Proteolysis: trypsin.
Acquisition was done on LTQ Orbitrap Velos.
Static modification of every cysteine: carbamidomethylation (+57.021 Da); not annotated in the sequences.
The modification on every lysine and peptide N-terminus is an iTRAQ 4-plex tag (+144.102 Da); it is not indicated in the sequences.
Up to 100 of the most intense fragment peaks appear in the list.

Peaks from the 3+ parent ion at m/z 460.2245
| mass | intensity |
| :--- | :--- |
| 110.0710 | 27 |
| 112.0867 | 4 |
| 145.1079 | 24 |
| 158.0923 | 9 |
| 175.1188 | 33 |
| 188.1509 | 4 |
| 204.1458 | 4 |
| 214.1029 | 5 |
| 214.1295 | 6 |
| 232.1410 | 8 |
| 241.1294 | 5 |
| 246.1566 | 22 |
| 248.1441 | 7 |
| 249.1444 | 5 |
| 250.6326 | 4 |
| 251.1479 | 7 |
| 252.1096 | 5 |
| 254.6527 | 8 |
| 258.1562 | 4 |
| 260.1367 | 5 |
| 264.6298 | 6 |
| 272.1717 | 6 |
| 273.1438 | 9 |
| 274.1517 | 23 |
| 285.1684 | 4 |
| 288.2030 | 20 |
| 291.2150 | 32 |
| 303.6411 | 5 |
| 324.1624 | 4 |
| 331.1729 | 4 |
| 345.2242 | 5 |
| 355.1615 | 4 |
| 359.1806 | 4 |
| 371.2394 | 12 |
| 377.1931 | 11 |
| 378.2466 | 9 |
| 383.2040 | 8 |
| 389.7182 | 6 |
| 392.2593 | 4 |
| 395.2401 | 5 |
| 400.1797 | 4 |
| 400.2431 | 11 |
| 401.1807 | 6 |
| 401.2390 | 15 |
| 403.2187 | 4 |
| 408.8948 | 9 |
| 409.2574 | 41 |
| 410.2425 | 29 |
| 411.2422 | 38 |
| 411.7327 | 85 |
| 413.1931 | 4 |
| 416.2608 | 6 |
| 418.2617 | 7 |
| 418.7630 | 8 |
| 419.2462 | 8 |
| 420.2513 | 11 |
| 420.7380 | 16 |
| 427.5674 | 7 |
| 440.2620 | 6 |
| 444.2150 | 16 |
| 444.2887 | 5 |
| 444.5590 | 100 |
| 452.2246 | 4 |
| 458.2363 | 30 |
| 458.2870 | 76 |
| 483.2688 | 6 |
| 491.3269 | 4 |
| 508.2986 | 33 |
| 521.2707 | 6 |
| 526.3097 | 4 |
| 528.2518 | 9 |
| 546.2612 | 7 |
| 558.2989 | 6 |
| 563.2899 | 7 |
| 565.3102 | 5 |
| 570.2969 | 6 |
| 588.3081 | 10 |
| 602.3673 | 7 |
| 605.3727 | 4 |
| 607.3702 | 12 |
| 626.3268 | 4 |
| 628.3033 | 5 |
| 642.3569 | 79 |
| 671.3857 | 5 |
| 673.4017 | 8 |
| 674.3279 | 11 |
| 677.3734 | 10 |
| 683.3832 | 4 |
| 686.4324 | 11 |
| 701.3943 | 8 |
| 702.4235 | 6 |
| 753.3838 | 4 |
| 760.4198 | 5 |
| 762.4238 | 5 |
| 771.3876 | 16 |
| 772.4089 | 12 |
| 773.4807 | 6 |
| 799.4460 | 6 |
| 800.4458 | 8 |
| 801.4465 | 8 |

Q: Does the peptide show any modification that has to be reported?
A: Modified: yes (phosphorylation on T8).

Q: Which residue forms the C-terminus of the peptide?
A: Arginine, R.

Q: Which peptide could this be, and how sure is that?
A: DANTQVHT[+79.9663]LR (very high, 99%)

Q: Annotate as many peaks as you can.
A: immonium H 110.07, immonium R-NH3 112.09, intact tag 145.11, y1-NH3 158.09, y1 175.12, a1 232.14, y4-H3PO4(2+) 254.65, b1 260.14, y2 288.20, y4(2+) 303.64, b2 331.17, y3-H3PO4 371.24, precursor-H3PO4(3+) 427.57, y4-H3PO4 508.30, b4-H2O 528.25, b4 546.26, y5-H3PO4 607.37, b5 674.33